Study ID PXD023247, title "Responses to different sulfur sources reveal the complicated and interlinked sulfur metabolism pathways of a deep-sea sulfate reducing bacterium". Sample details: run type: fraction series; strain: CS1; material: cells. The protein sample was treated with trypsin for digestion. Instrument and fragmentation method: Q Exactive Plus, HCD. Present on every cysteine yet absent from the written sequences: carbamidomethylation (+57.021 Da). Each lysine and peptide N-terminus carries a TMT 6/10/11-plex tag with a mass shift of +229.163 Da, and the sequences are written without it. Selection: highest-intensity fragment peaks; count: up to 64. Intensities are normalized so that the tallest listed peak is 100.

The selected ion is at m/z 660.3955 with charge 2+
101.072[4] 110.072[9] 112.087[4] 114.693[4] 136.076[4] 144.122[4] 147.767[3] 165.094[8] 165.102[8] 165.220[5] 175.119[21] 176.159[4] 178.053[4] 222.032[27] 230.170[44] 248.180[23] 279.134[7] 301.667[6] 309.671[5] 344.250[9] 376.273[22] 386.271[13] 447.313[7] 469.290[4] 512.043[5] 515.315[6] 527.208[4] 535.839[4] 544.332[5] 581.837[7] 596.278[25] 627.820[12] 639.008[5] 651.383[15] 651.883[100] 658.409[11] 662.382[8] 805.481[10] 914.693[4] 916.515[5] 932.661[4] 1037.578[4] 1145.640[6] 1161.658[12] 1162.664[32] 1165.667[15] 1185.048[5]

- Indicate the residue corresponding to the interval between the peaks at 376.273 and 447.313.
  The interval measures 71.040 and matches alanine (A), residue mass 71.037.

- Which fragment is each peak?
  {"y1": 376.273, "y2": 447.313, "y4": 658.409, "y5": 805.481, "b1": 386.271, "b2": 515.315, "b3": 662.382, "y3-NH3": 544.332, "y6-H2O": 916.515, "p-NH3 2+": 651.883, "imm R-NH3": 112.087, "cleaved tag": 230.170}

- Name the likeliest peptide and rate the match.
    REFPNAK (90%)

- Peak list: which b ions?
  b1, b2 and b3.